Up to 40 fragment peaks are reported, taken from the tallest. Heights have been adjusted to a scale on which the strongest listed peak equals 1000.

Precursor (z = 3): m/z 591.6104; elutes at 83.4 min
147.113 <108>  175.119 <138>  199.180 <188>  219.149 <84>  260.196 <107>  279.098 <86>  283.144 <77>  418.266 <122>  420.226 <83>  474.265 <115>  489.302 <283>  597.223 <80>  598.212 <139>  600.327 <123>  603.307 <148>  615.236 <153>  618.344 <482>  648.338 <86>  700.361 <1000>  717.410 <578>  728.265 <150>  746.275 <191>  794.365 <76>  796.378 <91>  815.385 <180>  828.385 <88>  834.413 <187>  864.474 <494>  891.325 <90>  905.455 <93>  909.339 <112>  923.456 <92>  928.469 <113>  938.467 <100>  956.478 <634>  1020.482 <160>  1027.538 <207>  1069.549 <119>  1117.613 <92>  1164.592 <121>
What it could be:
  QGDAADGMYFVEAGTIK (confidence 99%)
Modifications: none
Error: +0.4 ppm
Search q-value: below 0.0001
Protein match: cAMP-dependent protein kinase type II regulatory subunit (g.43130, A0A1B6ENV6)
Residues: 278-294
Measured neutral mass: 1771.809 Da
Peaks accounted for:
147.11 y1
260.20 y2
418.27 y4
489.30 y5
618.34 y6
717.41 y7
864.47 y8
1027.54 y9
794.37 y15++
615.24 b7
746.28 b8
909.34 b9
600.33 y6-H2O
597.22 b7-H2O
598.21 b7-NH3
728.27 b8-H2O
891.33 b9-H2O

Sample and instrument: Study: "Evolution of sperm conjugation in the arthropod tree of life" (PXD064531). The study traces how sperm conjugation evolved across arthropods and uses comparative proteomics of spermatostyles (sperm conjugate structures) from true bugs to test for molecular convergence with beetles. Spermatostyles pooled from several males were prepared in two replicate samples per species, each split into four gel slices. Recorded for this sample: organism: Cuerna striata; material: spermatostyles (pooled from several males); extract: SDS-PAGE gel slice, in-gel tryptic digest; fraction: gel slice 2. The peptides come from proteins digested with trypsin. Data acquired on Orbitrap Fusion Lumos.